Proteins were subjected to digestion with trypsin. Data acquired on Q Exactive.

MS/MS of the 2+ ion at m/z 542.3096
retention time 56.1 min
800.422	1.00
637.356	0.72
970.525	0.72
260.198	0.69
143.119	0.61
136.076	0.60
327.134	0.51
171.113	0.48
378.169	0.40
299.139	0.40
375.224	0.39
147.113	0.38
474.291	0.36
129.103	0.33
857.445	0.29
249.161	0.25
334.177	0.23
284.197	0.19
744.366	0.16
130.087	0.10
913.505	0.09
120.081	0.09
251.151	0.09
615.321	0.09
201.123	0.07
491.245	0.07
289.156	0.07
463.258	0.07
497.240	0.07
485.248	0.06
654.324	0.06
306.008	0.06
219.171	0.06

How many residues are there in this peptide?
9 residues.

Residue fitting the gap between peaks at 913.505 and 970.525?
The match is glycine (G): gap 57.020, residue mass 57.021.

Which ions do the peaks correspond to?
y1: 147.113
y2: 260.198
y3: 375.224
y4: 474.291
y5: 637.356
y6: 800.422
y7: 913.505
y8: 970.525
b2: 171.113
b3: 284.197
y1-H2O: 129.103
y1-NH3: 130.087
a2: 143.119
internal YY-CO: 299.139
internal YY: 327.134
internal GIY: 334.177
internal YVD: 378.169
internal GIYY: 497.240
imm(Y): 136.076

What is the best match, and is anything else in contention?
1. LGIYYVDIK [confident]

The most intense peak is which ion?
The identity of the m/z 800.422 peak is y6: the last 6 residues (YYVDIK), charge 1+.